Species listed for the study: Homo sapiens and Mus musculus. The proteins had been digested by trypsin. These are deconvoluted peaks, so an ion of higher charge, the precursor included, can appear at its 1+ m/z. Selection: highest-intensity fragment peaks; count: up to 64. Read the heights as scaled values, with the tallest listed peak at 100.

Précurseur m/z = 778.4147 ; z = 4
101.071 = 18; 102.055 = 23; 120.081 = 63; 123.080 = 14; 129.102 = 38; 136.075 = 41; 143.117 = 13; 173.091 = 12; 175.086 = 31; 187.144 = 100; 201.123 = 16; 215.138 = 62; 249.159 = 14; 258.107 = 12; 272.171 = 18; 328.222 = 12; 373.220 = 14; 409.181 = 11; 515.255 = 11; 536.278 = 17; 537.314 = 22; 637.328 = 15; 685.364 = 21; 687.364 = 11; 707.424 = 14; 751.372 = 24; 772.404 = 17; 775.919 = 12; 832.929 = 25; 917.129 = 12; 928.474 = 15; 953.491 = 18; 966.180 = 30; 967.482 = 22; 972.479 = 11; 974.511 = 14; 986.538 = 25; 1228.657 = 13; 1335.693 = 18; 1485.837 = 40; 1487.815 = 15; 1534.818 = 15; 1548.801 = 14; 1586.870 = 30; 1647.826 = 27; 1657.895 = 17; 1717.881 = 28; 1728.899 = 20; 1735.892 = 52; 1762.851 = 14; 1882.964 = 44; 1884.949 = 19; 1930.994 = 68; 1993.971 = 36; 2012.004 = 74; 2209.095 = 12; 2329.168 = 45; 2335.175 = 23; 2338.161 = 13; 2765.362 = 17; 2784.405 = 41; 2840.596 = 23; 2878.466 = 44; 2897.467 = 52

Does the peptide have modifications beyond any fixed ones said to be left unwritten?
No, nothing to report.

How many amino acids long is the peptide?
27 amino acid residues.

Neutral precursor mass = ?
It comes to 3109.630 Da, via (m/z − 1.00728) × 4.

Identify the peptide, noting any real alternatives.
{"TLLSEKLNSIEFADTIKQLSQNTYTPR": 0.99}

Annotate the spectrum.
immonium Q (101.071), immonium E (102.055), immonium F (120.081), immonium Y (136.075), a2 (187.144), int(LS) (201.123), b2 (215.138), y2 (272.171), b3 (328.222), y3 (373.220), y4 (536.278), y5 (637.328), y6 (751.372), b14-H2O^2 (772.404), y14^2 (832.929), y24^3 (928.474), y25^3 (966.180), b9 (986.538), y11 (1335.693), y14-NH3 (1647.826), y15-H2O (1717.881), y15 (1735.892), y16 (1882.964), y17-H2O (1993.971), y17 (2012.004), y25-H2O (2878.466)